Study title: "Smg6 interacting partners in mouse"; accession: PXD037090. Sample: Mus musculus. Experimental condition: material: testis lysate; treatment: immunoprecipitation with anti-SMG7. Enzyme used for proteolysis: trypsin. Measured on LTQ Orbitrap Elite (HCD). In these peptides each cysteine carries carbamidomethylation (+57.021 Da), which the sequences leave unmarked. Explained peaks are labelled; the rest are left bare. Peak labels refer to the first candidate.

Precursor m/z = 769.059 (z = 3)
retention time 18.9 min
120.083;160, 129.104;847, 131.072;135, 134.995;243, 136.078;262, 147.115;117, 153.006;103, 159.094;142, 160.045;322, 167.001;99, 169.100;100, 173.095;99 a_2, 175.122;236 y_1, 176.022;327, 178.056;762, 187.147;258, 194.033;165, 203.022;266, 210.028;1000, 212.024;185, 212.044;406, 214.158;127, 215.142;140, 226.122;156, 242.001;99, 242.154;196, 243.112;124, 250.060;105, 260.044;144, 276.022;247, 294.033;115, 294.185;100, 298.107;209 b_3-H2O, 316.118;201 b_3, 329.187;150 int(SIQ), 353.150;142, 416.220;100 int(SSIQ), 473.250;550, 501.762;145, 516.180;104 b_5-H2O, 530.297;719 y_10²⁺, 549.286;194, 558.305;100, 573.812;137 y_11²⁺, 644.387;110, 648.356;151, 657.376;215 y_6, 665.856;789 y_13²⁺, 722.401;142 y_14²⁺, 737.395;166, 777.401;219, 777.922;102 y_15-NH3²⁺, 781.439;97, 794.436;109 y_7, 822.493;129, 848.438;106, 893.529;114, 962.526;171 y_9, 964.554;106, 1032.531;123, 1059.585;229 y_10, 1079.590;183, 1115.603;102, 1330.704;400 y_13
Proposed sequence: EADMSSIQIPSSPPAHGSPQLR (prob. 90%)
Formula: C97H157N29O34S
Monoisotopic mass: 2304.1168 Da
Intensity explained: 29%
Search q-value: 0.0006
Protein match: Serine/threonine-protein phosphatase 6 regulatory subunit 1 (Ppp6r1, Q7TSI3)
Protein positions: 728-749
Protein's organism: Mus musculus
Observed mass: 2304.155 Da